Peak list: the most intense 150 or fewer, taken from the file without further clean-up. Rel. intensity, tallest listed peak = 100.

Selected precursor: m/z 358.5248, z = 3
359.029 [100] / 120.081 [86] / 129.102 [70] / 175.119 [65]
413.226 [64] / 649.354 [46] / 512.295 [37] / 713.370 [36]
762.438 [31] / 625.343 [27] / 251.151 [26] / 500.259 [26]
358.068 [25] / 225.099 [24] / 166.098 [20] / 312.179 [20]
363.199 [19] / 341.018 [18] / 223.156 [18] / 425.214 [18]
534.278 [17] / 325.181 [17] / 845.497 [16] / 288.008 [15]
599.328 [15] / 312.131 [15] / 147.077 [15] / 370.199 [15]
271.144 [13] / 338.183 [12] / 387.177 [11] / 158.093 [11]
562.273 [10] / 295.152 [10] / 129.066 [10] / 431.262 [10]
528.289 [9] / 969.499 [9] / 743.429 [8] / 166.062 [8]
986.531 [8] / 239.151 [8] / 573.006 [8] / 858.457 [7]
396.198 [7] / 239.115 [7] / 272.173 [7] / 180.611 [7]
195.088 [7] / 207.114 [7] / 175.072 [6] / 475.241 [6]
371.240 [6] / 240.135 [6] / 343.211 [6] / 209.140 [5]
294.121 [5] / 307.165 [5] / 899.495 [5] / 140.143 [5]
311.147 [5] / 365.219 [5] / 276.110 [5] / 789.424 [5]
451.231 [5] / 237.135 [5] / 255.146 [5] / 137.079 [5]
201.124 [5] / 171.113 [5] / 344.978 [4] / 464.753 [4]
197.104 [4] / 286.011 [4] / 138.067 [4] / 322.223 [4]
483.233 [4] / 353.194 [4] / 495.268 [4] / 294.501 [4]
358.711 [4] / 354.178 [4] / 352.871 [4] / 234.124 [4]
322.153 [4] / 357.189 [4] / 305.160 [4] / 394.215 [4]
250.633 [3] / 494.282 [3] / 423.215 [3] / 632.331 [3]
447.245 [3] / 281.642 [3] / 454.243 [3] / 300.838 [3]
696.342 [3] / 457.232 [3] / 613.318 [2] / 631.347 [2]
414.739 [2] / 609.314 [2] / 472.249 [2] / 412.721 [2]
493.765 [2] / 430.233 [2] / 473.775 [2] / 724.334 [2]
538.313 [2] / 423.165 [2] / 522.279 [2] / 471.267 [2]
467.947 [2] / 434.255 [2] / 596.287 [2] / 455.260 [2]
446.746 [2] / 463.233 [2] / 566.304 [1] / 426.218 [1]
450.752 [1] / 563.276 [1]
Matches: {"SSHLHVTHR": 0.99}
PTMs: none
Monoisotopic mass: 1072.5526 Da
Mass error: -0.1 ppm
Intensity explained: 34%
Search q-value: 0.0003
From protein: DENN domain-containing protein 3 (DENND3, A2RUS2)
Protein positions: 459-467
Residues whose order the peaks leave open: none
Fragment matches: a2 = 147.077; y1-NH3 = 158.093; b2 = 175.072; y1 = 175.119; y3^2 = 207.114; b5^2 = 281.642; b3-H2O = 294.121; y2-NH3 = 295.152; b3 = 312.131; y2 = 312.179; y5^2 = 325.181; int(SHL) = 338.183; y3-NH3 = 396.198; y3 = 413.226; b4 = 425.214; b4 isotope = 426.218; int(SHLH) = 475.241; y8^2 = 493.765; y4-H2O = 494.282; y4-NH3 = 495.268; y4 = 512.295; a5 = 534.278; b5 = 562.273; b5 isotope = 563.276; y5-H2O = 631.347; y5-NH3 = 632.331; y5 = 649.354; y6 = 762.438; y7 = 899.495; y8-NH3 = 969.499; y8 = 986.531
Apparently also in the isolation window: FSKNVHSTR, 3+, precursor 359.19. Ions: y3 = 363.199; y4 = 500.259; y5 = 599.328; b6 = 713.370

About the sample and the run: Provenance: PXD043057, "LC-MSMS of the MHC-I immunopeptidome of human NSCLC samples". Species sampled: Homo sapiens. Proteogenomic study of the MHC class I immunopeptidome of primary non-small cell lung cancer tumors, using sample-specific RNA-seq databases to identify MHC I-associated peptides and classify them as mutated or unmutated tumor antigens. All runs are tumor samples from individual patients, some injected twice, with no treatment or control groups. Conditions of this sample: material: lung tumor tissue; clinical group: non-small cell lung carcinoma; extract: MHC class I immunoprecipitation (W6/32), eluted peptides. The samples were not digested with a protease. Run on orbitrap.